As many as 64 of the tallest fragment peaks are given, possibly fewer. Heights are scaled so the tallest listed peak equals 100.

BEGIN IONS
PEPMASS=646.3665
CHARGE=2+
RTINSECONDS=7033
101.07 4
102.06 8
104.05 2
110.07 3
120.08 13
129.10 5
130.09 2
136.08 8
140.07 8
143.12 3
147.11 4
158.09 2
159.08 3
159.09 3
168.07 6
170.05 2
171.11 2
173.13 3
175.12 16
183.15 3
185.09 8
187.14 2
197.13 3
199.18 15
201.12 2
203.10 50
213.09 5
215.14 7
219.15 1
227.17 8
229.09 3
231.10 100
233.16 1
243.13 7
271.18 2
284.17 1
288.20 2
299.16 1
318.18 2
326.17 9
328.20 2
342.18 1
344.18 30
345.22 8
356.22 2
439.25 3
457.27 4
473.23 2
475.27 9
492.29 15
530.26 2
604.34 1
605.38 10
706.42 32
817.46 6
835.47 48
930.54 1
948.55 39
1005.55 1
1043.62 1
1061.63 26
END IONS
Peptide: TELLETIFGIR
Reliability: 0.95
Modified residues: none | Theoretical neutral mass: 1290.7184 Da | Precursor mass error: +0.1 ppm | Matched intensity: 86% | Measured neutral mass: 1290.718 Da
Peak annotations: 102.06 -> imm E; 120.08 -> imm F; 143.12 -> GI-28 internal; 158.09 -> y1-17; 171.11 -> GI internal; 175.12 -> y1; 187.14 -> TI-28 internal; 197.13 -> TI-18 internal; 199.18 -> LL-28 internal; 203.10 -> a2; 213.09 -> b2-18; 215.14 -> TI internal; 227.17 -> LL internal; 231.10 -> b2; 243.13 -> EL internal; 271.18 -> y2-17; 288.20 -> y2; 318.18 -> IFG internal; 326.17 -> b3-18; 328.20 -> y3-17; 344.18 -> b3; 345.22 -> y3; 356.22 -> ELL internal; 439.25 -> b4-18; 457.27 -> b4; 475.27 -> y4-17; 492.29 -> y4; 605.38 -> y5; 706.42 -> y6; 817.46 -> y7-18; 835.47 -> y7; 930.54 -> y8-18; 948.55 -> y8; 1043.62 -> y9-18; 1061.63 -> y9

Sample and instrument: Multi-omics study (metagenomics, metatranscriptomics, metabolomics and metaproteomics) of fecal microbiomes from people with Parkinson's disease, people with idiopathic REM sleep behaviour disorder (a prodrome of Parkinson's disease) and healthy controls. These runs are label-free metaproteomics of stool samples, aimed at functional differences of the gut microbiome between the groups. Sample details: organism: human gut metagenome; material: feces. Protein digestion was performed with trypsin. The instrument in this experiment was Q Exactive HF.